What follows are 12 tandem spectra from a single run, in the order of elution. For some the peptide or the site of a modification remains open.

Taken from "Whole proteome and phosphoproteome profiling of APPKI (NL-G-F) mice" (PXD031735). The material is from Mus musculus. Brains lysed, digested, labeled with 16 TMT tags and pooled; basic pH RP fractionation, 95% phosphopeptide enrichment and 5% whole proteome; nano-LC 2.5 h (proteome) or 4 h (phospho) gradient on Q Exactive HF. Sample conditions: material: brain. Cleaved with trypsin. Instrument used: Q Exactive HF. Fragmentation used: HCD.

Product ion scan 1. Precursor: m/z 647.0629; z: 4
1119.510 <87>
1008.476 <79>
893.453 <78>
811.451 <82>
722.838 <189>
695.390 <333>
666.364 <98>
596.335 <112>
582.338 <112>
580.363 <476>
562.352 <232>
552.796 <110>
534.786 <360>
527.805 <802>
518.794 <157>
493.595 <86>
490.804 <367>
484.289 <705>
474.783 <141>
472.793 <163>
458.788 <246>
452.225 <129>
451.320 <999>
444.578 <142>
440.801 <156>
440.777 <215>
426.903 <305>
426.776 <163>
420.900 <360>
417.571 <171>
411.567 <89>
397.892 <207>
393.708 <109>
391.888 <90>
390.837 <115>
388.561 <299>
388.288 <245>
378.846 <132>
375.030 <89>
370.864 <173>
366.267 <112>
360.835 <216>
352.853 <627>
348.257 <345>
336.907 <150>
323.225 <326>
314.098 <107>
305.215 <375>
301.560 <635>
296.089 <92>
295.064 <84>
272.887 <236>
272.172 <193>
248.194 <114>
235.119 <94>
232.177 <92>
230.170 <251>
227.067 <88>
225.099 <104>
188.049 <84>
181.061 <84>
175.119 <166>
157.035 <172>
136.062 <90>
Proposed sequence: [TMTpro]-K[TMTpro]DDSHS[Phospho]AEDSEDEK[TMTpro] at M+1 (moderate); alternatively [TMTpro]-K[TMTpro]DDSHSAEDS[Phospho]EDEK[TMTpro] at M+1 (very low)
Peaks accounted for for the leading candidate:
305.22  whole tag
397.89  b5+++
426.78  b2++
451.32  y1
484.29  b3++
527.81  b4++
562.35  y2-H2O
580.36  y2
596.34  b5++
666.36  b7-H3PO4++
695.39  y3
893.45  y5-H2O
1008.48  y6-H2O

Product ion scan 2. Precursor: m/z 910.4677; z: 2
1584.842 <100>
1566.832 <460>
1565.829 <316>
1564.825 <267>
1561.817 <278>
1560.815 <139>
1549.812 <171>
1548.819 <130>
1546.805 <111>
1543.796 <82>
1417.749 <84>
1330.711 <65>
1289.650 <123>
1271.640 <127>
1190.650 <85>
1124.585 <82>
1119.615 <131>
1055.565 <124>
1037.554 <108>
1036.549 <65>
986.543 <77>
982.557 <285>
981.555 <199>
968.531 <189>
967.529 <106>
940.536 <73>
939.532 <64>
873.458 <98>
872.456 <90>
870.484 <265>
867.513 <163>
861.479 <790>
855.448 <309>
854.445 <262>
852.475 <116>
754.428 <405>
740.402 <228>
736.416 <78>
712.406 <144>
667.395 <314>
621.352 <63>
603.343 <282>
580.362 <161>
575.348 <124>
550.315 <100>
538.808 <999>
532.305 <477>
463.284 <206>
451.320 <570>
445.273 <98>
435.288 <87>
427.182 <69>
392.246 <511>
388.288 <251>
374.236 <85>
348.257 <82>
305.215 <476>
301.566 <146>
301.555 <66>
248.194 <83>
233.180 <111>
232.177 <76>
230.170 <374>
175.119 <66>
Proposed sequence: [TMTpro]-SAS[Phospho]AHNLSSEK[TMTpro] at M+1 (very high)
Peaks accounted for:
305.22  whole tag
392.25  b1
435.29  a2
445.27  b2-H2O
451.32  y1
463.28  b2
532.31  b3-H3PO4
580.36  y2
603.34  b4-H3PO4
667.40  y3
736.42  y4-H2O
740.40  b5-H3PO4
754.43  y4
854.45  b6-H3PO4
855.45  b6-H3PO4 isotope
867.51  y5
967.53  b7-H3PO4
968.53  b7-H3PO4 isotope
981.56  y6
982.56  y6 isotope

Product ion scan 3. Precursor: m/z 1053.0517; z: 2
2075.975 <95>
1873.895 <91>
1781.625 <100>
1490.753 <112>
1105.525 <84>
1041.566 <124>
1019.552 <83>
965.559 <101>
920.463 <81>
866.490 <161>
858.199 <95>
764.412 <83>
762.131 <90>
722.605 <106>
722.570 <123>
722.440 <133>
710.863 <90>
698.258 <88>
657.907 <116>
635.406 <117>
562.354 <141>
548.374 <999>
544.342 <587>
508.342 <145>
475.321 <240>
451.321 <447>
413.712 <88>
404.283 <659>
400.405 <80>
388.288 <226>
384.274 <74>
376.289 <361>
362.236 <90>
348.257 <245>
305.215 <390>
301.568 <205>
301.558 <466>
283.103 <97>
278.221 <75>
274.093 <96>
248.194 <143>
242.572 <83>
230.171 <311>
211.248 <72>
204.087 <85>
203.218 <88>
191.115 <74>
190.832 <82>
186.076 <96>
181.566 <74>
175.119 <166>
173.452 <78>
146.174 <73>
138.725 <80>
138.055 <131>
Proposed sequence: [TMTpro]-VASPS[Phospho]QGQVGSSSPK[TMTpro] at M+1 (low); alternatively [TMTpro]-VAS[Phospho]PSQGQVGSSSPK[TMTpro] at M+1 (low)
Peaks accounted for for the leading candidate:
305.22  whole tag
376.29  a1
404.28  b1
451.32  y1
475.32  b2
544.34  b3-H2O
548.37  y2
562.35  b3
635.41  y3
722.44  y4
866.49  y6
965.56  y7
1041.57  b8-H3PO4

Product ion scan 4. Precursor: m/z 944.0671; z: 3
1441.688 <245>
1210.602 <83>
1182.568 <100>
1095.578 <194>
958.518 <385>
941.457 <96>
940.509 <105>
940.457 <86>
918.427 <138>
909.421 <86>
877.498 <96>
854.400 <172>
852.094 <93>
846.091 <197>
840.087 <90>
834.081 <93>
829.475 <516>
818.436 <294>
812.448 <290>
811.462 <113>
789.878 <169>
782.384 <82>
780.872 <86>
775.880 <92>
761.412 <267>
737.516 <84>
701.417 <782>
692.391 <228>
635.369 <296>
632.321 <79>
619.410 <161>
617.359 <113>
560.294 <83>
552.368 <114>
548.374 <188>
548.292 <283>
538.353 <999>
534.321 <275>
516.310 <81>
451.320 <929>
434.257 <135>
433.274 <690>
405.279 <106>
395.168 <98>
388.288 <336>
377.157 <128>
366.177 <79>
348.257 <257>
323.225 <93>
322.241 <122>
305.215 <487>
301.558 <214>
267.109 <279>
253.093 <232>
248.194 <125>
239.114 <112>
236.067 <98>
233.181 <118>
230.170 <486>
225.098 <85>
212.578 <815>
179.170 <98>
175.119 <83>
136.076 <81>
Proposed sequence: [TMTpro]-QTTGS[Phospho]GS[Phospho]S[Phospho]QELDHEQYSK[TMTpro] (high)
Peaks accounted for:
136.08  Imm-Y
225.10  int. DH-CO
239.11  int. HE-CO
253.09  int. DH
267.11  int. HE
305.22  whole tag
366.18  int. LDH
377.16  int. HEQ-H2O
395.17  int. HEQ
405.28  a1
433.27  b1
451.32  y1
516.31  b2-H2O
534.32  b2
538.35  y2
548.29  y6++
617.36  b3-H2O
635.37  b3
692.39  b4
701.42  y3
761.41  b5-H3PO4
782.38  y10-NH3++
811.46  y4-H2O
812.45  y4-NH3
818.44  b6-H3PO4
829.48  y4
940.51  y5-H2O
958.52  y5
1095.58  y6
1210.60  y7

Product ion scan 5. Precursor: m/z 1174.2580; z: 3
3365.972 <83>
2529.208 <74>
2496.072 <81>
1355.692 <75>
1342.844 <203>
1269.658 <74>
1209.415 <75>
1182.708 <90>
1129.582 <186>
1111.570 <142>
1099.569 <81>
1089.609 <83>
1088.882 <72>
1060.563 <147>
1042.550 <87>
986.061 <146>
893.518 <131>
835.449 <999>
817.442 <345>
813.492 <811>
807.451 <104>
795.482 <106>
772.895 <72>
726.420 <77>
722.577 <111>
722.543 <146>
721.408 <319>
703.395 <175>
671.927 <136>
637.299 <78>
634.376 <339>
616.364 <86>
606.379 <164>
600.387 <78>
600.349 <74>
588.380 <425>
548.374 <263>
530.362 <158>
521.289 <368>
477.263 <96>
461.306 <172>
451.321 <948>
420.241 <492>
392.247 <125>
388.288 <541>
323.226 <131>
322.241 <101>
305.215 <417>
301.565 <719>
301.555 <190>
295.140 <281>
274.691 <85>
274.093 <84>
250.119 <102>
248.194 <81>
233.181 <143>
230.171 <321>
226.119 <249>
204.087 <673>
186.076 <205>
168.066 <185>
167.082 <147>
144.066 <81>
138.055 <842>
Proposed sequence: [TMTpro]-DTLSNPQS[Phospho]PQPSPYNS[Phospho]PK[TMTpro]PQHK[TMTpro] at M+1 (moderate); alternatively [TMTpro]-DTLSNPQSPQPS[Phospho]PYNS[Phospho]PK[TMTpro]PQHK[TMTpro] at M+1 (very low)
Peaks accounted for for the leading candidate:
226.12  int. PQ
305.22  whole tag
392.25  a1
420.24  b1
451.32  y1
521.29  b2
530.36  int. PK[TMTpro]
588.38  y2
606.38  a3
616.36  b3-H2O
634.38  b3
671.93  y6++
703.40  b4-H2O
721.41  b4
795.48  y4-H2O
807.45  a5
813.49  y4
817.44  b5-H2O
835.45  b5
893.52  y10-H3PO4++
1042.55  b7-H2O
1060.56  b7
1129.58  b8-H3PO4
1342.84  y6

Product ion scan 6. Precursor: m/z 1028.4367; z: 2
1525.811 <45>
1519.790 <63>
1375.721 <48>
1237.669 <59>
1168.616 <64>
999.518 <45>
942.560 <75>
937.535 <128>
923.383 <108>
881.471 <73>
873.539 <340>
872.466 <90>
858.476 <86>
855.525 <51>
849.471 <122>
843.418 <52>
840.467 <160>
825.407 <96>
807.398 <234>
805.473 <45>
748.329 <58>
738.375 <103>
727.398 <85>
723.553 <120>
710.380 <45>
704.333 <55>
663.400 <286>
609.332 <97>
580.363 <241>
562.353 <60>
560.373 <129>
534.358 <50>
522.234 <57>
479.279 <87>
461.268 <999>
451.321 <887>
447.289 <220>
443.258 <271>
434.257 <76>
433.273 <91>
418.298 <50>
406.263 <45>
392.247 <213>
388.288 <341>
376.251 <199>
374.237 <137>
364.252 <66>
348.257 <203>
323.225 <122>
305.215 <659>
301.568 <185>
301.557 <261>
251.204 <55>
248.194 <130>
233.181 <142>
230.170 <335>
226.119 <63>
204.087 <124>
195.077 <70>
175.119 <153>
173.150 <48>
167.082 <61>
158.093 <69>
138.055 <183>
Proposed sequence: [TMTpro]-SS[Phospho]PS[Phospho]ES[Phospho]PLM[Oxidation]EK[TMTpro] (moderate)
Peaks accounted for:
305.22  whole tag
364.25  a1
392.25  b1
451.32  y1
461.27  b2-H3PO4
562.35  y2-H2O
580.36  y2
663.40  y3-CH4SO
727.40  y3
873.54  y5-CH4SO
937.54  y5

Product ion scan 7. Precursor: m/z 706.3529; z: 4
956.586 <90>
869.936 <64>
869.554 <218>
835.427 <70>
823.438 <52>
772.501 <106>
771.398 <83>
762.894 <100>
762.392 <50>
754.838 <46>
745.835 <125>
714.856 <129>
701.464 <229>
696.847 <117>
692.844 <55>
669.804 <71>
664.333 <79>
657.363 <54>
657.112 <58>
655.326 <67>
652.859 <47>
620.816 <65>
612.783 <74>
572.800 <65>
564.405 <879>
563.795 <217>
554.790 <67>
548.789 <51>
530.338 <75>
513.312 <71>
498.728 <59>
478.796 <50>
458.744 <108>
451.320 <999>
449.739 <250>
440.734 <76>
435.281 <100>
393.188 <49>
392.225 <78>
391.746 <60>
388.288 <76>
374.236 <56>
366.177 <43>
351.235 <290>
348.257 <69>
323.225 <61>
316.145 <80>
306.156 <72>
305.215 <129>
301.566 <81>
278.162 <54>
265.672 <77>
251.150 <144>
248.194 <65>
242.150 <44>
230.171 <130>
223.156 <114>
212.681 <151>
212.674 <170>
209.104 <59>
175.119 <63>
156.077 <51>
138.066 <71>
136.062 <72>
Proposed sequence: [TMTpro]-S[Phospho]RPS[Phospho]SDLN[Deamidated]NSTLQSPAHLK[TMTpro] at M+1 (moderate); alternatively [TMTpro]-S[Phospho]RPS[Phospho]SDLNN[Deamidated]STLQSPAHLK[TMTpro] at M+1 (very low)
Peaks accounted for for the leading candidate:
209.10  int. AH
223.16  int. HL-CO
242.15  int. LQ
251.15  int. HL
265.67  b2-H3PO4++
305.22  whole tag
306.16  int. PAH
351.24  y3++
393.19  int. SPAH
435.28  y5++
451.32  y1
478.80  y6++
498.73  b6-H3PO4++
530.34  b2-H3PO4
564.41  y2
612.78  b8-H3PO4++
669.80  b9-H3PO4++
701.46  y3
772.50  y4
869.55  y5
956.59  y6

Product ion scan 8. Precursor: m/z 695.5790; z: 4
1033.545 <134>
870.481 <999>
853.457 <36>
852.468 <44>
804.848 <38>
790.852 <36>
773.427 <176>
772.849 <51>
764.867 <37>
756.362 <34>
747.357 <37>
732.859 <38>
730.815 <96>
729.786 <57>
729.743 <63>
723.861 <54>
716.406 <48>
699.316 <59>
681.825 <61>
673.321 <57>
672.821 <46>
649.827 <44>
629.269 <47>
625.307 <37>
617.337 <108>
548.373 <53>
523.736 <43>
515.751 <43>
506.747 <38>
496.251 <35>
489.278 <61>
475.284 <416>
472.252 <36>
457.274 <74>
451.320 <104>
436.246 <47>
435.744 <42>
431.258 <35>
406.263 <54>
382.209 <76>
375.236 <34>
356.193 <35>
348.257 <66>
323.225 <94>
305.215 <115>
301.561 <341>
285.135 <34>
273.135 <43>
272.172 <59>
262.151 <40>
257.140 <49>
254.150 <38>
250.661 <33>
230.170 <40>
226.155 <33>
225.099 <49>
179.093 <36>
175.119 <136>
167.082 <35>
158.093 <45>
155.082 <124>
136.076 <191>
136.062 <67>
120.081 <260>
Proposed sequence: [TMTpro]-TS[Phospho]PM[Oxidation]SHSFANFHYPGVQNLSR at M+2 (high); alternatively [TMTpro]-TSPM[Oxidation]SHS[Phospho]FANFHYPGVQNLSR at M+2 (very low); alternatively [TMTpro]-TSPM[Oxidation]S[Phospho]HSFANFHYPGVQNLSR at M+2 (very low)
Peaks accounted for for the leading candidate:
120.08  Imm-F
136.08  Imm-Y
155.08  int. PG
158.09  y1-NH3
175.12  y1
225.10  int. SH
254.15  int. PGV
257.14  int. FH-CO
262.15  y2
285.14  int. FH
305.22  whole tag
356.19  int. QNL
375.24  y3
382.21  int. PGVQ
406.26  b1
435.74  y8++
436.25  y8++ isotope
472.25  y4-NH3
475.28  b2-H3PO4
489.28  y4
496.25  int. PGVQN
515.75  b7-H3PO4++
617.34  y5
625.31  y16+++
629.27  b8-H2O++
681.83  b10-H3PO4++
716.41  y6
730.82  b10++
773.43  y7
852.47  y8-H2O
853.46  y8-NH3
870.48  y8
1033.55  y9

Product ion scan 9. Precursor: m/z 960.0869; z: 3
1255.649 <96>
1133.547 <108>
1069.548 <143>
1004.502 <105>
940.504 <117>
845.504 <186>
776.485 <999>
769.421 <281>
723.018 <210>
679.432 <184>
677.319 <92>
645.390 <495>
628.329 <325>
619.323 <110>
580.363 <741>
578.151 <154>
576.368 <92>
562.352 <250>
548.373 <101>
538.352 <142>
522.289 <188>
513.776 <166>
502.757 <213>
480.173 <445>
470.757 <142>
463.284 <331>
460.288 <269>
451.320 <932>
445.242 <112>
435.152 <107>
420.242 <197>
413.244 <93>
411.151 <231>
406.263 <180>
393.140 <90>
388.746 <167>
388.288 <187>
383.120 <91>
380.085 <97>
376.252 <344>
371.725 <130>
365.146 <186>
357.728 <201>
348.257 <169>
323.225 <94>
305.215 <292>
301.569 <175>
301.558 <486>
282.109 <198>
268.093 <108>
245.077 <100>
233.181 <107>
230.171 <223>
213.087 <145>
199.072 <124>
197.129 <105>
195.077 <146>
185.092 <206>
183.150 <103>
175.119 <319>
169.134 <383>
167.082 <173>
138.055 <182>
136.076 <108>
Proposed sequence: [TMTpro]-ASLS[Phospho]PM[Oxidation]DEPVPDS[Phospho]ES[Phospho]PVEK[TMTpro] (very high)
Peaks accounted for:
305.22  whole tag
348.26  a1
376.25  b1
380.09  int. PDS[Phospho]
388.75  y4++
451.32  y1
463.28  b2
548.37  a3
562.35  y2-H2O
576.37  b3
580.36  y2
645.39  b4-H3PO4
677.32  y9-H3PO4++
679.43  y3
776.49  y4
845.50  y5-H3PO4
1004.50  b7-H3PO4
1133.55  b8-H3PO4

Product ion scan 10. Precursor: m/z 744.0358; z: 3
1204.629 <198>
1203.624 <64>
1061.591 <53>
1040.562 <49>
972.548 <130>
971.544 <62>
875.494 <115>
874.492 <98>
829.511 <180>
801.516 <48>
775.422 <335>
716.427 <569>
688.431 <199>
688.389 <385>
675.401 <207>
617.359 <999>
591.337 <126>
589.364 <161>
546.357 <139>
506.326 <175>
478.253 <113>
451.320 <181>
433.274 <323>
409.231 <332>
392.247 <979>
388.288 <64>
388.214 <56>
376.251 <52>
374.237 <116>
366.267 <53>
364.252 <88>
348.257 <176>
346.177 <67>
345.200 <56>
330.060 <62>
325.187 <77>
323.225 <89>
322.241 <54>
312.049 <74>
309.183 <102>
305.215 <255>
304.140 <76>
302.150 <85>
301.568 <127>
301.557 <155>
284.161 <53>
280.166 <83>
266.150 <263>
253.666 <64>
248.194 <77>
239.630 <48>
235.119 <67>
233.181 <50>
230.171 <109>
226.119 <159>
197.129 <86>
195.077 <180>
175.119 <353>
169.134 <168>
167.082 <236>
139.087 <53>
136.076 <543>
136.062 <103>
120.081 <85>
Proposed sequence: [TMTpro]-SPQVLYS[Phospho]PVSPLS[Phospho]PHR at M+2 (high)
Peaks accounted for:
136.08  Imm-Y
169.13  int. PV-CO
175.12  y1
197.13  int. PV
226.12  int. PQ
235.12  int. PH
239.63  y4-H3PO4++
266.15  int. PVS-H2O
284.16  int. PVS
305.22  whole tag
325.19  int. PQV
364.25  a1
388.21  y7-H3PO4++
392.25  b1
409.23  y3
478.25  y4-H3PO4
589.36  a3
591.34  y5-H3PO4
617.36  b3
688.39  y6-H3PO4
688.43  a4
716.43  b4
775.42  y7-H3PO4
801.52  a5
829.51  b5
874.49  y8-H3PO4
875.49  y8-H3PO4 isotope
971.54  y9-H3PO4
972.55  y9-H3PO4 isotope
1061.59  b7-H3PO4

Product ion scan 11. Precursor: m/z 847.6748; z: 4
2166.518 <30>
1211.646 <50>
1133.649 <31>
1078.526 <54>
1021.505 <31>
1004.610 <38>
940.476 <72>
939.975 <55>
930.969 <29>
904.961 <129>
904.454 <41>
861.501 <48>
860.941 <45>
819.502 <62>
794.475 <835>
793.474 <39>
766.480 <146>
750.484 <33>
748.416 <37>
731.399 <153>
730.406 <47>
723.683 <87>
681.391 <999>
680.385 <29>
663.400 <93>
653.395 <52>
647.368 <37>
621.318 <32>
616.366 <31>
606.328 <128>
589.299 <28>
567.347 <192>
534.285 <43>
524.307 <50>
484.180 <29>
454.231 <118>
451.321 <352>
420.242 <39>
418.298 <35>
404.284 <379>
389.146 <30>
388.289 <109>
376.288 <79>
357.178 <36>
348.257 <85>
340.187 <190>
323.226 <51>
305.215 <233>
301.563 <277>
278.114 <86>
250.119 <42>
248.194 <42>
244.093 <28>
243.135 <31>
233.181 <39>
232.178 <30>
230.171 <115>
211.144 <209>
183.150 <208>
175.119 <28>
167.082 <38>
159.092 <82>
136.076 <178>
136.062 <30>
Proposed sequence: [TMTpro]-VYNIPLENYASGSDHLGS[Phospho]HERPDK[TMTpro] at M+1 (very high)
Peaks accounted for:
136.08  Imm-Y
183.15  int. IP-CO
211.14  int. IP
243.14  int. LE
244.09  int. EN
250.12  int. YN-CO
278.11  int. YN
305.22  whole tag
340.19  int. PLE
357.18  int. LEN
376.29  a1
404.28  b1
451.32  y1
454.23  int. PLEN
567.35  b2
606.33  y8-H3PO4++
653.40  a3
663.40  y3
681.39  b3
731.40  y10-H3PO4++
766.48  a4
794.48  b4
819.50  y4
860.94  y13-H3PO4++
904.45  y14-H3PO4++
904.96  y14-H3PO4++ isotope
939.98  y15-H3PO4++
940.48  y15-H3PO4++ isotope
1004.61  b6
1021.51  y16-H3PO4++
1078.53  y17-H3PO4++
1133.65  b7
1211.65  y8-H3PO4

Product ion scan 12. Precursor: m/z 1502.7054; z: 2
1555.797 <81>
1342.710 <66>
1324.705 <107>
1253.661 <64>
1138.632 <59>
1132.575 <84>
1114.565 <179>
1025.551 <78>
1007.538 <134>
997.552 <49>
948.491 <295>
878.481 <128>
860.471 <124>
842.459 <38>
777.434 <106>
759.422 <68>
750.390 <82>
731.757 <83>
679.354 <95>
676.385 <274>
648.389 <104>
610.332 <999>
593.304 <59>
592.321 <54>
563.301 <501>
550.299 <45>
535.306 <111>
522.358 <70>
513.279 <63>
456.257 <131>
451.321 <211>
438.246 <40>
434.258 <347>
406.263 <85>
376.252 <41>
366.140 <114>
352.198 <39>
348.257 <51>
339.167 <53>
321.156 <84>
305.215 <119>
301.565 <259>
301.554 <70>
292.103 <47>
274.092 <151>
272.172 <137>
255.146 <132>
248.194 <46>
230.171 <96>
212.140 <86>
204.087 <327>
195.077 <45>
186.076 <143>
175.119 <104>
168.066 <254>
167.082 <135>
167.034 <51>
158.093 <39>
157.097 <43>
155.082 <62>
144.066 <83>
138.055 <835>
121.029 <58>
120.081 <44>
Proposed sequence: [TMTpro]-EEITTFIDET[Phospho]PLPSPTAS[Phospho]PGPSPR at M+1 (very high)
Peaks accounted for:
120.08  Imm-F
155.08  int. PG
158.09  y1-NH3
175.12  y1
255.15  y2-NH3
272.17  y2
305.22  whole tag
339.17  int. PGPS
406.26  a1
434.26  b1
438.25  y4-H2O
456.26  y4
513.28  y5
535.31  a2
563.30  b2
592.32  y6-H2O
593.30  y6-NH3
610.33  y6
648.39  a3
676.39  b3
679.35  y7-H3PO4
750.39  y8-H3PO4
759.42  b4-H2O
777.43  b4
860.47  b5-H2O
878.48  b5
948.49  y10-H3PO4
997.55  a6
1007.54  b6-H2O
1025.55  b6
1132.58  y12-H3PO4
1138.63  b7
1253.66  b8
1342.71  y14-H3PO4